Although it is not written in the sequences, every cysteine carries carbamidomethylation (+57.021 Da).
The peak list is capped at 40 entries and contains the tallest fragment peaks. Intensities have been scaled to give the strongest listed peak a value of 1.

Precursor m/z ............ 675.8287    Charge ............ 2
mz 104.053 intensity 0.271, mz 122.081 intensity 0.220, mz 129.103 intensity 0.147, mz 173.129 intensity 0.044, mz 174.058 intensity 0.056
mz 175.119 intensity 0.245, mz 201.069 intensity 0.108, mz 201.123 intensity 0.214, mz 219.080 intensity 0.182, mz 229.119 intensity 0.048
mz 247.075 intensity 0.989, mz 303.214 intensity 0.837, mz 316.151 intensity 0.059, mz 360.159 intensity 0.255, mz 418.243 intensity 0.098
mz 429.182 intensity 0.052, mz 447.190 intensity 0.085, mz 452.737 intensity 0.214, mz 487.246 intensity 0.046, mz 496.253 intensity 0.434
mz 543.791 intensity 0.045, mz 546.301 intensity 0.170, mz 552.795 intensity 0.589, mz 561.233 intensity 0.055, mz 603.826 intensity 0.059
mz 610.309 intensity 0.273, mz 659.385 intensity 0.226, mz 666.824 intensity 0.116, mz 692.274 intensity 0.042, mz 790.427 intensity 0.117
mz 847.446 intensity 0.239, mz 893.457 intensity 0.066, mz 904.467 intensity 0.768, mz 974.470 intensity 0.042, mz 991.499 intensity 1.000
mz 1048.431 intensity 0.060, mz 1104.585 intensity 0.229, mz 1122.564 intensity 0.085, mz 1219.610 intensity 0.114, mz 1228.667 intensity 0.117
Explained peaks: y1 +R = 175.119 | y2 +K = 303.214 | y3 +D = 418.243 | y4 +Q = 546.301 | y5 +L = 659.385 | y6 +M = 790.427 | y7 +G = 847.446 | y8 +G = 904.467 | y8^2 = 452.737 | y9 +S = 991.499 | y9^2 = 496.253 | y10 +L = 1104.585 | y10^2 = 552.795 | y11 +D = 1219.610 | y11^2 = 610.309 | b2 +MD = 247.075 | b3 +L = 360.159 | b4 +S = 447.190 | b6 +GG = 561.233 | b7 +M = 692.274 | y9-NH3 = 974.470 | y9-H2O^2 = 487.246 | y10-H2O^2 = 543.791 | b4-H2O = 429.182 | a2 = 219.080 | precursor-H2O^2 = 666.824 | internal LS-CO = 173.129 | internal LS = 201.123 | internal DL = 229.119 | internal DLS = 316.151 | M immonium = 104.053
Peptide: MDLSGGMLQDKR - 0.99
Modified residues: none; Elemental formula: C54H95N17O19S2; Calculated mass: 1349.6432 Da; Precursor mass error: -0.2 ppm; Explained intensity: 90%; Bond coverage: 11 of 11; Taxon: Homo sapiens; Neutral mass: 1349.643 Da

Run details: The origin of the sample is Homo sapiens. The sample: strain: HEK293T; medium: DMEM with 10% fetal calf serum and 2 mM glutamine; method: Q Exactive, HCD, label-free. Digestion: trypsin. Fragmented using HCD.